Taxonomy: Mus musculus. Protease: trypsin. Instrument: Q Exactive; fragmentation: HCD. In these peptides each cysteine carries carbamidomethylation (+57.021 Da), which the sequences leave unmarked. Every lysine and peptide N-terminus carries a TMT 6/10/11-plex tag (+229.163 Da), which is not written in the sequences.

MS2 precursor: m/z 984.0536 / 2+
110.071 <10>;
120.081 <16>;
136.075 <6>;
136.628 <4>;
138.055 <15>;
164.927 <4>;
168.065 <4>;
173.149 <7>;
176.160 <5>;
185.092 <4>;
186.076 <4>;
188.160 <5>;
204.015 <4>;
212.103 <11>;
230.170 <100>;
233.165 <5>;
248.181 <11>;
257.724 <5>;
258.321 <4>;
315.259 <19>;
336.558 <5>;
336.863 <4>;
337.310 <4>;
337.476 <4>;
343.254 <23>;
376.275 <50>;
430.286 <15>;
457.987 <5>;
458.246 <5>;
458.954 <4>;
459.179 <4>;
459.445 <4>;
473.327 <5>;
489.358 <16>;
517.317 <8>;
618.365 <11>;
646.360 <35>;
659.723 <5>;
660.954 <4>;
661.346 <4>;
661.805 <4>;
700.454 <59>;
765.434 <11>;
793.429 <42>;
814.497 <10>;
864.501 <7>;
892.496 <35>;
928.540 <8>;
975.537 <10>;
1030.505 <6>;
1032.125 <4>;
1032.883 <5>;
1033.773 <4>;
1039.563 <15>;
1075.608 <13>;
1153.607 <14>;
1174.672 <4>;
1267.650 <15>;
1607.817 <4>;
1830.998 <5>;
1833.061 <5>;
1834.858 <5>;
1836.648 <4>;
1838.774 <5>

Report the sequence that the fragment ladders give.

The neutral mass calculated from the precursor m/z 984.0536 and charge 2+ is 1966.093 Da.

The y-ion series, read from the C-terminus, with a start of 19.018 (water plus a proton):
y1 376.275: +357.257 = K(+229.16)
y2 489.358: +113.083 = L/I
y4 700.454: +211.096 = a mass that would fit N + P
y5 814.497: +114.043 = N
y6 928.540: +114.043 = N
y7 1075.608: +147.068 = F
y8 1174.672: +99.064 = V
How far from the last y ion to MH+? 792.43 = residues not identified by this step

Take a proton (1.007) as the start and read the b series from the N-terminus:
b1 343.254: +342.247 = L/I with the terminal +229.16
b2 430.286: +87.032 = S
b3 517.317: +87.031 = S
b4 646.360: +129.043 = E
b5 793.429: +147.069 = F
b6 892.496: +99.067 = V
b7 1039.563: +147.067 = F
b8 1153.607: +114.044 = N
b9 1267.650: +114.043 = N

That gives LSSEFVFNN[gap 211.096]LK; these steps do not settle the rest. L = Leu or Ile.

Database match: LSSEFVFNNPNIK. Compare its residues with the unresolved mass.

211.096 Da is PN, whose residues add up to 211.096.
Total: 1966.093 Da calculated, 1966.093 Da from the precursor.

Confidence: firm
Assignments: 376.275 y1, 489.358 y2, 700.454 y4, 814.497 y5, 928.540 y6, 1075.608 y7, 1174.672 y8, 343.254 b1, 430.286 b2, 517.317 b3, 646.360 b4, 793.429 b5, 892.496 b6, 1039.563 b7, 1153.607 b8, 1267.650 b9, 1607.817 y12-NH3, 315.259 a1, 618.365 a4, 765.434 a5, 864.501 a6, 975.537 prec-NH3++, 212.103 NP internal, 120.081 Imm-F, 230.170 tag ion